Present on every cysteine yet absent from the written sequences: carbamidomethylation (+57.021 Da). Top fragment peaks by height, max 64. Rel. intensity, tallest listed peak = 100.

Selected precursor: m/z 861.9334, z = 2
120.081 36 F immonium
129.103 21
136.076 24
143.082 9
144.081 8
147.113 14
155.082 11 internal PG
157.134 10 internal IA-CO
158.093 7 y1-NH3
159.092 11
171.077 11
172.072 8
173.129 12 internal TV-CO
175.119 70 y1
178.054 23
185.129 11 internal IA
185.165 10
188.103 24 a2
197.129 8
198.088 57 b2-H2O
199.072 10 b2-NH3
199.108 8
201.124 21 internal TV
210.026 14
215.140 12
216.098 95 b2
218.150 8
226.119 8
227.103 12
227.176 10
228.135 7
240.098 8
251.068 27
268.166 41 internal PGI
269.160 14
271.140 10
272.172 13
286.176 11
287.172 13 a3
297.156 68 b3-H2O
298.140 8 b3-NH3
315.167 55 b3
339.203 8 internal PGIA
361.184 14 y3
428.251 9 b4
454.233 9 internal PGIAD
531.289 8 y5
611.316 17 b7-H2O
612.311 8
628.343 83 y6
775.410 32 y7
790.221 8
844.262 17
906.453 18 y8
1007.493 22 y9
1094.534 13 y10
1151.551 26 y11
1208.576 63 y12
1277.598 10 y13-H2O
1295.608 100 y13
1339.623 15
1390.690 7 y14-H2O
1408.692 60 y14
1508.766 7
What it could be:
* NTVLSGGSTMFPGIADR	high
Mods: none | Precursor error: +6.7 ppm | Share of listed intensity explained: 74% | Precursor neutral mass: 1721.852 Da | Specificity: one end was not made by the enzyme | Order not shown by the fragments: N1-T2, G13-I14, A15-D16

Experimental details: Sample conditions: organism: Montipora capitata; material: coral tissue and skeletal matrix. Proteins were subjected to digestion with trypsin. Precursors were fragmented using HCD; instrument: Q Exactive.